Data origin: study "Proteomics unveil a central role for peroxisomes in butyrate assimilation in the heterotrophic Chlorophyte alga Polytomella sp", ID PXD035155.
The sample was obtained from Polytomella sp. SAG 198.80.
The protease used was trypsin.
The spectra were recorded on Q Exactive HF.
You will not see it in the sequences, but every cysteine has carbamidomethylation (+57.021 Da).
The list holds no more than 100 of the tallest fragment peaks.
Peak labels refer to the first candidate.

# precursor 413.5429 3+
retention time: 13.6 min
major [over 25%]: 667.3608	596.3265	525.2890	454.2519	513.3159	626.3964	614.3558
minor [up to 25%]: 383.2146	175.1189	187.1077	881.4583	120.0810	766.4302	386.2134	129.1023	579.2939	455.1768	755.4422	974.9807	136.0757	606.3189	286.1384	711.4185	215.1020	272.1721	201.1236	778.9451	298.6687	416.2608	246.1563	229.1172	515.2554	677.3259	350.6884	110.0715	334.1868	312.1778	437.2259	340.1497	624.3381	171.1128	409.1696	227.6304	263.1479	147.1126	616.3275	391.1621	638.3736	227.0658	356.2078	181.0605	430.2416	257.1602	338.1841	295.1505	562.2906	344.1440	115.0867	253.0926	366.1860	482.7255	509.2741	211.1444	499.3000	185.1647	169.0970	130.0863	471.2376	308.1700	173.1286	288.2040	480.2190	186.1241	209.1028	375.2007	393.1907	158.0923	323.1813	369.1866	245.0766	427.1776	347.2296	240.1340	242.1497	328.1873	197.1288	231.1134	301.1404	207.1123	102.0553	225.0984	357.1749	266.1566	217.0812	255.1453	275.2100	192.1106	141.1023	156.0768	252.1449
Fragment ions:
y1	175.1189
y2	312.1778
y3	383.2146
y3 2+	192.1106
y4	454.2519
y4 2+	227.6304
y5	525.2890
y5 2+	263.1479
y6	596.3265
y6 2+	298.6687
y7	667.3608
y7 2+	334.1868
y8	766.4302
y9	881.4583
b2	245.0766
y1-NH3	158.0923
y2-NH3	295.1505
y3-NH3	366.1860
y4-NH3	437.2259
y6-NH3	579.2939
b2-H2O	227.0658
b3-H2O	340.1497
b4-H2O	455.1768
a1	102.0553
a2	217.0812
int VA	171.1128
int DV-CO	187.1077
int DL-CO	201.1236
int AH	209.1028
int DV	215.1020
int DL	229.1172
int VAA	242.1497
int DVA	286.1384
int LDV	328.1873
int DLD	344.1440
int DVAA	357.1749
H immonium	110.0715
Sequence: EDLDVAAAAAHR [high, 99%]
Elemental formula: C51H83N17O19; Backbone bonds with an ion: 10 of 11; Protein match: Uncharacterized protein (PPAR00522_LOCUS6061, A0A7S0UVM6); Position in protein: 272-283; Neutral mass: 1237.607 Da